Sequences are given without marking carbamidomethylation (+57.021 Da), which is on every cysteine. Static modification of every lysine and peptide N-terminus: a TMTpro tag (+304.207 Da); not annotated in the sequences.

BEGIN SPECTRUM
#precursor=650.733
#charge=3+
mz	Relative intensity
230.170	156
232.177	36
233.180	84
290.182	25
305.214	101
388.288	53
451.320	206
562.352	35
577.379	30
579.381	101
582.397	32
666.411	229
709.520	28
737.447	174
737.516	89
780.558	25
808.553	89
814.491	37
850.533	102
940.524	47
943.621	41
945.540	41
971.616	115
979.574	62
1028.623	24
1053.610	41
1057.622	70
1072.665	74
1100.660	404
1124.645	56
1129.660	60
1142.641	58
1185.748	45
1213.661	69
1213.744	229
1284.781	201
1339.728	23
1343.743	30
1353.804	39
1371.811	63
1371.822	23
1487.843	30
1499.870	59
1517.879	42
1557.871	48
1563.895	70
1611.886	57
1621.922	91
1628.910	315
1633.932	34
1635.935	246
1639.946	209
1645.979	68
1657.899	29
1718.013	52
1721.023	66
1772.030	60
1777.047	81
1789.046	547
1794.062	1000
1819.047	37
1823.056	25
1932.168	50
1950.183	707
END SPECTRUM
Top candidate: KAYELASQK
ID confidence: 0.99
PTMs: only the fixed ones | Chemical formula: C70[13C]21H151N15[15N]6O24 | Calculated mass: 1949.1767 Da | Protein: Nebulette isoform X1 (NEBL, A0A9F2NVJ8) | Observed mass: 1949.177 Da | Order not fixed by the main ion series: none
Annotated peaks:
305.214: tag ion
451.320: y1
562.352: y2-NH3
579.381: y2
666.411: y3
709.520: a1
737.447: y4
737.516: b1
780.558: a2
808.553: b2
850.533: y5
943.621: a3
971.616: b3
979.574: y6
1072.665: a4
1100.660: b4
1142.641: y7
1185.748: a5
1213.744: b5
1284.781: b6
1353.804: b7-H2O
1371.811: b7
1499.870: b8
1950.183: precursor

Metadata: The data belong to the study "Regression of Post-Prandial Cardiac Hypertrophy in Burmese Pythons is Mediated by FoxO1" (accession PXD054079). The biological material was derived from Python bivittatus. Recorded for this sample: material: heart ventricle tissue; mixed: pooled feeding timepoints (TMT multiplex). Digestion: trypsin. The mass spectrometer was Q Exactive HF-X. Multiply charged fragments may be listed at their singly charged m/z, since the data were charge-deconvoluted.